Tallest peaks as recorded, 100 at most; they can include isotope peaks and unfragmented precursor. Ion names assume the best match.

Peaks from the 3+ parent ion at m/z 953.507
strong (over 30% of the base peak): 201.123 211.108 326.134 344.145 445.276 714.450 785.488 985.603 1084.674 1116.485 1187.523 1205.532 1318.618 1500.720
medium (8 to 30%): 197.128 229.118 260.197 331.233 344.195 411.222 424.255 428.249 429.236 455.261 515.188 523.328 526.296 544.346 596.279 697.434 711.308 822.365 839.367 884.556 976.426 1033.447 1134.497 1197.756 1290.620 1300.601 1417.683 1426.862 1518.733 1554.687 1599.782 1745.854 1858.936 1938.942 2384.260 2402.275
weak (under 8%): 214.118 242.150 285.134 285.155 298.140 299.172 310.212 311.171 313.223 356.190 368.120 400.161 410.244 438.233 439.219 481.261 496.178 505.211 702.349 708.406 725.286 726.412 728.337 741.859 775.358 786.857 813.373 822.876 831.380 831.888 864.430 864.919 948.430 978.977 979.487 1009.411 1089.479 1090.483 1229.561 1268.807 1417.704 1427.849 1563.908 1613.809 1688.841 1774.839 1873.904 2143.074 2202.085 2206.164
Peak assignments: 260.197 y2+ +LK, 331.233 y3+ +A, 445.276 y4+ +N, 544.346 y5+ +V, 714.450 y7+ +GL, 785.488 y8+ +A, 884.556 y9+ +V, 985.603 y10+ +T, 1084.674 y11+ +V, 1197.756 y12+ +I, 1426.862 y15+ +GTA, 1563.908 y16+ +H, 2206.164 y21+, 2402.275 y23+ +PV, 229.118 b2+ +EV, 344.145 b3+ +D, 831.380 b15++, 1774.839 b16+ +I, 1873.904 b17+ +V, 2202.085 b21+, 313.223 y3-H2O+, 428.249 y4-NH3+, 2384.260 y23-H2O+, 211.108 b2-H2O+, 326.134 b3-H2O+, 439.219 b4-H2O+, 786.857 b14-H2O++, 978.977 b18-H2O++, 201.123 a2+, 197.128 int(PV), 214.118 int(VN), 242.150 int(AGL), 285.134 int(FH), 285.155 int(VNA), 299.172 int(NAL), 310.212 int(IPV), 344.195 int(PVF), 368.120 int(HDD), 400.161 int(FHD), 496.178 int(HDDQ), 515.188 int(FHDD), 596.279 int(PVFHD), 711.308 int(PVFHDD), 831.888 b15++ isotope, 979.487 b18-H2O++ isotope
Peptide call: EVDIPVFHDDQHGTAIVTVAGLVNALK (prob. 99%)
Mods: none; Bond coverage: 17 of 26; From protein: Malic enzyme, NAD binding domain protein (BG04_24, A0A0B6ADQ4); Residues: 150-176; Taxon: Priestia megaterium

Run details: Origin (species): Priestia megaterium NBRC 15308 = ATCC 14581. The sample: strain: NBRC 15308 (ATCC 14581). The protein sample was treated with trypsin for digestion. Acquisition instrument: Q Exactive.